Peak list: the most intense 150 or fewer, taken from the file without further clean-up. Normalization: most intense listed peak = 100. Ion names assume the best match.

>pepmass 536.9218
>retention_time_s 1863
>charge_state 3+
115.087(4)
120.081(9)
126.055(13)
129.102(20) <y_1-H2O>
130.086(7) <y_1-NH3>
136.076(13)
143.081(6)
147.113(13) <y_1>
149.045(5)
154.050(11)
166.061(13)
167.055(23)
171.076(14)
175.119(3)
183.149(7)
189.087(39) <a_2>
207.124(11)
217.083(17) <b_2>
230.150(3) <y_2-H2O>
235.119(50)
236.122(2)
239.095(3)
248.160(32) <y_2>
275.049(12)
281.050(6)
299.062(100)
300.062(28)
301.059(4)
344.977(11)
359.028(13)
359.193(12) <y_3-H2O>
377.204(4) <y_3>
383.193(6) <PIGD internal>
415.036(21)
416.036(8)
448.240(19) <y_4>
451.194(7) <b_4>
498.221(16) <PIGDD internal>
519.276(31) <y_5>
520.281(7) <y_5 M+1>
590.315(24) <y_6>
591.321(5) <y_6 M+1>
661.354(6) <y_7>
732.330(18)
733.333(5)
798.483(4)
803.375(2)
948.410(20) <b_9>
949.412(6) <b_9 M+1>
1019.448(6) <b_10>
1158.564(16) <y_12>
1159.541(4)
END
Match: SEPHPIGDDAAAAETK
Conf.: very strong, 99%
Mods: none
Precursor mass error: +0.5 ppm
Backbone bonds with an ion: 9 of 15
Organism: Arabidopsis thaliana
Neutral mass: 1607.744 Da
Residues whose order the peaks leave open: S1-E2, P3-H4, P5-D9

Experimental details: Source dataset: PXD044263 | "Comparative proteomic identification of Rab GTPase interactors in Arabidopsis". The sample comes from Arabidopsis thaliana. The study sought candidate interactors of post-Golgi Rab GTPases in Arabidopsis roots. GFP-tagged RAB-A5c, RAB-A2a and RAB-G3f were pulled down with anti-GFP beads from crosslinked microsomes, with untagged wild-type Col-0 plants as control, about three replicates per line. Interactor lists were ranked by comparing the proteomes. The sample: strain: Col-0; material: roots; treatment: naphthyl acetic acid; dose: 5 µM; time: 3 days after treatment (17 days growth); medium: 0.3x Murashige and Skoog, 1% sucrose, liquid; extract: anti-GFP co-immunoprecipitation of crosslinked microsomes. Peptides were produced with trypsin as the protease. The instrument used was Q Exactive.